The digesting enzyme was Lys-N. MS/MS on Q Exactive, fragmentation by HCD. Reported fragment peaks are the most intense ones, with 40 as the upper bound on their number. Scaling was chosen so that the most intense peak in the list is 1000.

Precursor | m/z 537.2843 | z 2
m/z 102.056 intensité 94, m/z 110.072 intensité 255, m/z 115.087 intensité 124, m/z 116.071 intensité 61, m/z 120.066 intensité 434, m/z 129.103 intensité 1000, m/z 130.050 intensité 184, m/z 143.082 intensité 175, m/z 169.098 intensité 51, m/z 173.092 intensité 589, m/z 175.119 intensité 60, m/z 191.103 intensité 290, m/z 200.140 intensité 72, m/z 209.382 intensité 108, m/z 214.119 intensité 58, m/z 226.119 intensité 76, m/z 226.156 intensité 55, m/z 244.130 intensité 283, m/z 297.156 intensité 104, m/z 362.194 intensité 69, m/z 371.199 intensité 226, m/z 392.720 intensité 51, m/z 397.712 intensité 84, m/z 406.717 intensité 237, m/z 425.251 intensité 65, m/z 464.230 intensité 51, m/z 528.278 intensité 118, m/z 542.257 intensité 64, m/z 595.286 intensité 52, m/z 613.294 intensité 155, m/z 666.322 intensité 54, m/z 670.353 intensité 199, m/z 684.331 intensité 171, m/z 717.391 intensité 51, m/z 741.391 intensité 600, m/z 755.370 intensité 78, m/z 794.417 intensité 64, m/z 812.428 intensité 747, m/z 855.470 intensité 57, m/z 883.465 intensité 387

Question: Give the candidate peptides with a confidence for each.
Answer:
1) KPGAASSAAAAAT [99%]

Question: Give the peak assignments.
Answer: 102.056: y1-H2O+ | 115.087: internal-AA-CO | 120.066: y1+ | 143.082: internal-AA | 173.092: y2-H2O+ | 191.103: y2+ | 214.119: internal-AAA | 226.119: internal-PGA | 226.156: b2+ | 244.130: y3-H2O+ | 297.156: internal-PGAA | 362.194: b9-H2O++ | 371.199: b9++ | 397.712: b10-H2O++ | 406.717: b10++ | 425.251: b5+ | 528.278: precursor-H2O++ | 670.353: b8+ | 741.391: b9+ | 794.417: b10-H2O+ | 812.428: b10+ | 855.470: a11+ | 883.465: b11+

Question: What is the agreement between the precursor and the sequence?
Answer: The calculated value is m/z 537.2829, and the resulting error is +2.6 ppm.

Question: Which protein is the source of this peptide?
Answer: H(+)-transporting two-sector ATPase (A0A1I8F2D9), residues 251 to 263; it is shared, with other genes numbering 3.